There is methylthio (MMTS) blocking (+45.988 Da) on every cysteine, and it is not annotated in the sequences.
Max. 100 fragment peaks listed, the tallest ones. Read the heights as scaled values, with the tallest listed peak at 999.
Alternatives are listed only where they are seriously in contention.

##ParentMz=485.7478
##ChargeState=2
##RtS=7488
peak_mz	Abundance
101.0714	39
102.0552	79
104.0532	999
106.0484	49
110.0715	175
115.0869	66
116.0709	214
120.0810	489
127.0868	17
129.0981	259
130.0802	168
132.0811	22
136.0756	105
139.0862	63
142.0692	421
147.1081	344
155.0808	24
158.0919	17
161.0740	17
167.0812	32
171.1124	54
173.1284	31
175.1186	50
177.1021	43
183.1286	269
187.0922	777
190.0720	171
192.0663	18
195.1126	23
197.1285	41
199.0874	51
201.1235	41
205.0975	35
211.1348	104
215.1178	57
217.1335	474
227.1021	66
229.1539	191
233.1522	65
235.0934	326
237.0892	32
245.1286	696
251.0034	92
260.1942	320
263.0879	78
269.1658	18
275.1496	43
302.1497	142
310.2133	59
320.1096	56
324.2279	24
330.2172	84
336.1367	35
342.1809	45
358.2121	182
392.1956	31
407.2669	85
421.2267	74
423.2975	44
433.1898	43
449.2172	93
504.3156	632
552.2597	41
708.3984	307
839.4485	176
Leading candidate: MMGFPFIK (very high)
Mods: none; Elemental formula: C47H71N9O9S2; Calculated monoisotopic mass: 969.4816 Da; Precursor mass error: -0.6 ppm; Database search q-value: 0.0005; Protein match: ATP-dependent protease ATPase subunit HslU (hslU, A8FL80); Organism: Campylobacter jejuni; Neutral mass: 969.481 Da; Residues the ladder does not order: I7-K8
Peak assignments: 260.1942 [y2+] | 407.2669 [y3+] | 504.3156 [y4+] | 708.3984 [y6+] | 839.4485 [y7+] | 263.0879 [b2+] | 320.1096 [b3+] | 235.0934 [a2+] | 302.1497 [internal GFP] | 336.1367 [internal MGF] | 358.2121 [internal PFI] | 392.1956 [internal FPF] | 433.1898 [internal MGFP] | 449.2172 [internal GFPF] | 104.0532 [imm(M)] | 120.0810 [imm(F)]

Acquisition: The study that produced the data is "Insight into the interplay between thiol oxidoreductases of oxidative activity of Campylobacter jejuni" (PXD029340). Organism(s): Campylobacter jejuni subsp. jejuni 81116. The sample: strain: 81116; genome: CP000814; material: cells; extract: periplasmic proteins (osmotic shock, TCA precipitation); medium: BHI with 5% fetal bovine serum; time: 16-18 h; setting: microaerobic, 37 °C. Cleaved with trypsin. The experiment used Q Exactive as its mass spectrometer.